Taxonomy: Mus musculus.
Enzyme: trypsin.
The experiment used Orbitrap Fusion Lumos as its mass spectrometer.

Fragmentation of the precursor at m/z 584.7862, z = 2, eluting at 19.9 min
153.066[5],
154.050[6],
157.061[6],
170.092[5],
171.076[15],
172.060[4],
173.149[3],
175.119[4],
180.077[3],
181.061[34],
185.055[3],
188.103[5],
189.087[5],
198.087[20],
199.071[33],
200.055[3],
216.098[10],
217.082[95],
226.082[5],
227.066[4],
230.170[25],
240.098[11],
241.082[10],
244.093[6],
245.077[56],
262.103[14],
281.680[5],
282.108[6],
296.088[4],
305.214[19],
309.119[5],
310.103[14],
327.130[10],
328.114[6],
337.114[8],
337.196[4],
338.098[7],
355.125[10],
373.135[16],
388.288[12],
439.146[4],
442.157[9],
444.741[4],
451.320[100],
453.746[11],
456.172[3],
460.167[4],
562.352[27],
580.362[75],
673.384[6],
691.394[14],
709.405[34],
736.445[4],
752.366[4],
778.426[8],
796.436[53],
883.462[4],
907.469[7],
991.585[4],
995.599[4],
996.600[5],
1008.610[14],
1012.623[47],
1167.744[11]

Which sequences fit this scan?
DEQSEEK[TMTpro], 99%

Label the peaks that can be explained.
188.103 QS-CO internal
198.087 QS-H2O internal
216.098 QS internal
217.082 a2
227.066 b2-H2O
245.077 b2
305.214 tag ion
355.125 b3-H2O
373.135 b3
442.157 b4-H2O
451.320 y1
453.746 y5-H2O++
460.167 b4
562.352 y2-H2O
580.362 y2
691.394 y3-H2O
709.405 y3
778.426 y4-H2O
796.436 y4
907.469 y5-NH3

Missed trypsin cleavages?
Missed cleavages: none.